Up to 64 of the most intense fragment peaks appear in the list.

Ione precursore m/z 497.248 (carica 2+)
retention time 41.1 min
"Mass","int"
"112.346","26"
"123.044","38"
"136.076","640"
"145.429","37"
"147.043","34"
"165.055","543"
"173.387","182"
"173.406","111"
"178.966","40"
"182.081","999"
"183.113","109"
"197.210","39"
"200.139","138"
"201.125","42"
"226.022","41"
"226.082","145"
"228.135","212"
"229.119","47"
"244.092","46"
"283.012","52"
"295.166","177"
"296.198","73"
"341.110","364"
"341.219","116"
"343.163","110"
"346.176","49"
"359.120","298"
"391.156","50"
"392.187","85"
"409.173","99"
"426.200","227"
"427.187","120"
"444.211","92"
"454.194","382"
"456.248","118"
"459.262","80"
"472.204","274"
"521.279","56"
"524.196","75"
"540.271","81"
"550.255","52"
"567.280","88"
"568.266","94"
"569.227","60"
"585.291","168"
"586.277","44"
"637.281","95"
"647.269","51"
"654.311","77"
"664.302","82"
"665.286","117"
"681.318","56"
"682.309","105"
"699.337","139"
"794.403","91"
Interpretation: ENDLLNLY
Assignment confidence: almost certain
Modified residues: none
Theoretical neutral mass: 992.4815 Da
Share of listed intensity explained: 65%
Protein match: DUF929 domain-containing protein (FEAC_12650, A0A0D8FV04)
Organism: Ferrimicrobium acidiphilum
Precursor neutral mass: 992.481 Da
Order not fixed by the main ion series: E1-N2
Ions assigned: 182.08 (y1), 295.17 (y2), 244.09 (b2), 359.12 (b3), 472.20 (b4), 585.29 (b5), 699.34 (b6), 392.19 (y3-NH3), 226.08 (b2-H2O), 341.11 (b3-H2O), 454.19 (b4-H2O), 567.28 (b5-H2O), 568.27 (b5-NH3), 681.32 (b6-H2O), 682.31 (b6-NH3), 794.40 (b7-H2O), 444.21 (a4), 200.14 (internal LN-CO), 201.13 (internal DL-CO), 228.14 (internal LN), 229.12 (internal DL), 341.22 (internal LLN), 343.16 (internal NDL), 456.25 (internal NDLL), 136.08 (Y immonium)

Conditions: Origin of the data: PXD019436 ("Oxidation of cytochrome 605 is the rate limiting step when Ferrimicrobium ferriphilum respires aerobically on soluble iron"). Species of origin: Ferrimicrobium acidiphilum DSM 19497. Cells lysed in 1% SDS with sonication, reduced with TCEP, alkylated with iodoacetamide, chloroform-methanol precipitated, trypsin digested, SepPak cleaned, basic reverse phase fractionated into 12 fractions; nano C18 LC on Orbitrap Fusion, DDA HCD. Protease: trypsin. Instrument used: Orbitrap Fusion. Fragmentation used: HCD.